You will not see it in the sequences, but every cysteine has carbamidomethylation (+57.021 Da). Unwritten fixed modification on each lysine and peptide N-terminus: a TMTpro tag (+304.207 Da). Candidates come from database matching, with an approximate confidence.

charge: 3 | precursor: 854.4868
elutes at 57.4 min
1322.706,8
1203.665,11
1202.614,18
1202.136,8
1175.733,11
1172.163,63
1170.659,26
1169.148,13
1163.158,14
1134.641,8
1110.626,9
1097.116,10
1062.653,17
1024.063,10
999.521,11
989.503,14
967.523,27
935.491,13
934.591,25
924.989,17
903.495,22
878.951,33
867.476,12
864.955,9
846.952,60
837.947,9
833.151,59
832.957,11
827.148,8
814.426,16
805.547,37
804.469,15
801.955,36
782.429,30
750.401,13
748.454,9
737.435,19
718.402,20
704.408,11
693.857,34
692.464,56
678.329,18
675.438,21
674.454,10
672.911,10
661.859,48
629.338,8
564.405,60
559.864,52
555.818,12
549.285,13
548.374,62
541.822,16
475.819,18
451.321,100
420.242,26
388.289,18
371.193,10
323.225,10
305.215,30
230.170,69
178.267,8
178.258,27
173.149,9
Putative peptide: DEEKM(+15.99)ELQEIQLK (confidence 50%) / DEEKM(+15.99)EIQEIQLK (confidence 50%)
Precursor neutral mass: 2560.439 Da
Peak identities for the first candidate: y1 at 451.321; y2 at 564.405; y3 at 692.464; y4 at 805.547; y5 at 934.591; y6 at 1062.653; y7 at 1175.733; b1 at 420.242; b2 at 549.285; b3 at 678.329; b4 at 1110.626; b4 2+ at 555.818; b5 2+ at 629.338; b6 2+ at 693.857; b7 2+ at 750.401; b8 2+ at 814.426; b9 2+ at 878.951; b10 2+ at 935.491; b11 2+ at 999.521; y3-H2O at 674.454; y3-NH3 at 675.438; b6-CH4SO at 1322.706; parent-CH4SO 3+ at 833.151; int ELQ at 371.193; cleaved tag at 305.215

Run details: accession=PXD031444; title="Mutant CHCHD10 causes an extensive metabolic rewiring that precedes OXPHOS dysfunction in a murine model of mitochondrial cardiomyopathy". Sample from Mus musculus. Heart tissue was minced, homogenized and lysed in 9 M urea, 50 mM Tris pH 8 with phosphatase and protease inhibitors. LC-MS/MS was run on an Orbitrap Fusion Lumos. The sample: material: heart. Digestion: trypsin. Mass spectrometer: Orbitrap Fusion Lumos. Fragmentation method: HCD.